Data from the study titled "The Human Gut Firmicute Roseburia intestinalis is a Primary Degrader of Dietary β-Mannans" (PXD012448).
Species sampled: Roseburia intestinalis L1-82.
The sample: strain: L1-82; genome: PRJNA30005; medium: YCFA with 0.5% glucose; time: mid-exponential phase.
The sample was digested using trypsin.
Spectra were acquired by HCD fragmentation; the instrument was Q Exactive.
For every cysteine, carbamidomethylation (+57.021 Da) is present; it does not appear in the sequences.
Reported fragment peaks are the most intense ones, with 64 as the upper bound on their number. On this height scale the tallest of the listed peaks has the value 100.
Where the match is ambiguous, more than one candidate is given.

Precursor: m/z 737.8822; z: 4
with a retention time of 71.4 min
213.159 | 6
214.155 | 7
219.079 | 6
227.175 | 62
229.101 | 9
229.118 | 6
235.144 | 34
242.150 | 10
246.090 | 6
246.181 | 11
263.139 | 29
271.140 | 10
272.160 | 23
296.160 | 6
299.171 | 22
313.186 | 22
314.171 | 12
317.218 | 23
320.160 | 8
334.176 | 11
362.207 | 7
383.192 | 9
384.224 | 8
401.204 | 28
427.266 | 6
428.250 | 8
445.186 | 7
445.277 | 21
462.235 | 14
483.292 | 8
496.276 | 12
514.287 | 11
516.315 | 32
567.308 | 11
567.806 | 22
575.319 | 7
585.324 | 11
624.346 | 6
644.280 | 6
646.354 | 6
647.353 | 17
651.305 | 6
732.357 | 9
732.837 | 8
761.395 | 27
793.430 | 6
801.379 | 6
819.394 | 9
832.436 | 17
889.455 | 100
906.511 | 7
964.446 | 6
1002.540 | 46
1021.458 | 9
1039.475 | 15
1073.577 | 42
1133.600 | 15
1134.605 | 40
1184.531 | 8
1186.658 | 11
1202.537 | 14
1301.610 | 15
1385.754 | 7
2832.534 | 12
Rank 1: SLAEIAM[Oxidation]SYGYVYVAQIALGANMAQAVK
Chance of being right: 99%
PTMs: oxidation on M7
Calculated mass: 2947.4824 Da
Error: +5.9 ppm
Intensity explained: 77%
Cleavages seen: 21 of 27
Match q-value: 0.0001
From protein: Pyruvate:ferredoxin oxidoreductase (nifJ, C7GD83)
Location: 1034-1061
Protein's organism: Roseburia intestinalis
Precursor neutral mass: 2947.500 Da
Order taken from the database: S1-A3, Y9-G10, Y13-V14, A15-Q16, V27-K28
Fragment annotation:
213.159 | 6 (?)
214.155 | 7 (internal QI-CO)
219.079 | 6 (internal AM[Oxidation])
227.175 | 62 (?)
229.101 | 9 (?)
229.118 | 6 (?)
235.144 | 34 (internal YV-CO)
242.150 | 10 (internal QI)
246.090 | 6 (internal NM)
246.181 | 11 (y2)
263.139 | 29 (internal YV)
271.140 | 10 (internal AQA)
272.160 | 23 (b3)
296.160 | 6 (internal LAE-H2O)
299.171 | 22 (internal VAQ)
313.186 | 22 (internal AQI)
314.171 | 12 (internal LAE)
317.218 | 23 (y3)
320.160 | 8 (internal GYV)
334.176 | 11 (internal YVA)
362.207 | 7 (internal VYV)
383.192 | 9 (b4-H2O)
384.224 | 8 (internal AQIA)
401.204 | 28 (b4)
427.266 | 6 (y4-H2O)
428.250 | 8 (y4-NH3)
445.186 | 7 (internal NMAQ)
445.277 | 21 (y4)
462.235 | 14 (internal YVAQ)
483.292 | 8 (?)
496.276 | 12 (b5-H2O)
514.287 | 11 (b5)
516.315 | 32 (y5)
567.308 | 11 (b6-H2O)
567.806 | 22 (?)
575.319 | 7 (?)
585.324 | 11 (b6)
624.346 | 6 (?)
644.280 | 6 (?)
646.354 | 6 (?)
647.353 | 17 (y6)
651.305 | 6 (?)
732.357 | 9 (b7)
732.837 | 8 (?)
761.395 | 27 (y7)
793.430 | 6 (?)
801.379 | 6 (b8-H2O)
819.394 | 9 (b8)
832.436 | 17 (y8)
889.455 | 100 (y9)
906.511 | 7 (?)
964.446 | 6 (b9-H2O)
1002.540 | 46 (y10)
1021.458 | 9 (b10-H2O)
1039.475 | 15 (b10)
1073.577 | 42 (y11)
1133.600 | 15 (?)
1134.605 | 40 (?)
1184.531 | 8 (b11-H2O)
1186.658 | 11 (y12)
1202.537 | 14 (b11)
1301.610 | 15 (b12)
1385.754 | 7 (y14)
2832.534 | 12 (?)